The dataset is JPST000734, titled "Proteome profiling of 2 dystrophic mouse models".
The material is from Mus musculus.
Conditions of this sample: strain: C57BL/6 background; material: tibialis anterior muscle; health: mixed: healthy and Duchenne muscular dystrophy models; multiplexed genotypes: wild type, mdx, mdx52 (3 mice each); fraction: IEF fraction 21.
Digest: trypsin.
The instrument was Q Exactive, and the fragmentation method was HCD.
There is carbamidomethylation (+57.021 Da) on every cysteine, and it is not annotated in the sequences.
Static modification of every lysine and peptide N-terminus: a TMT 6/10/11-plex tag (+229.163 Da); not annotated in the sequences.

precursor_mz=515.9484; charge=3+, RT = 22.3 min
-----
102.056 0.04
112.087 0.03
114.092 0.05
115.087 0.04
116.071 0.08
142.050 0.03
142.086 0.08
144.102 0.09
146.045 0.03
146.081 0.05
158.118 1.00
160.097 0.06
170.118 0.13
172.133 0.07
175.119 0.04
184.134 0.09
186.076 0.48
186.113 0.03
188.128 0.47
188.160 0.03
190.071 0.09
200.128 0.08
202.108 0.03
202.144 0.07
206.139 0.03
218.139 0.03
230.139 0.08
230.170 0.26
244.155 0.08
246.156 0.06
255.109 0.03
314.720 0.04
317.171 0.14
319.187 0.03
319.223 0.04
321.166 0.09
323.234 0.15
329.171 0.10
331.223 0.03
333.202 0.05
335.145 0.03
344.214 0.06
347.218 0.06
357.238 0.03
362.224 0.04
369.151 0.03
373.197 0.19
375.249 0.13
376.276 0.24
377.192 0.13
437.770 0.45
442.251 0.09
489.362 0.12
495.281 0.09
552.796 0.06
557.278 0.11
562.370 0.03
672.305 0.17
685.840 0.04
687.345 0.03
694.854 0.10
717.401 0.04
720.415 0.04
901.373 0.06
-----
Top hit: PDDDGGDRIK (secure, 99%)
Modifications: only the fixed ones; Chemical formula: C59[13C]8H110N16[15N]2O23; Precursor error: +2.2 ppm; Matched intensity: 27%; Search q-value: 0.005; From protein: Titin (Ttn, A2ASS6); Residues: 17724-17733; Species: Mus musculus; Neutral mass: 1544.823 Da; Peptide ends: one end was not made by the enzyme; Residues whose order the peaks leave open: P1-D2, G5-D7
Annotated peaks:
376.276,y1
489.362,y2
323.234,y3++
437.770,y6++
495.281,y7++
552.796,y8++
442.251,b2
557.278,b3
672.305,b4
901.373,b7
314.720,y3-NH3++
112.087,imm. R-NH3
230.170,tag ion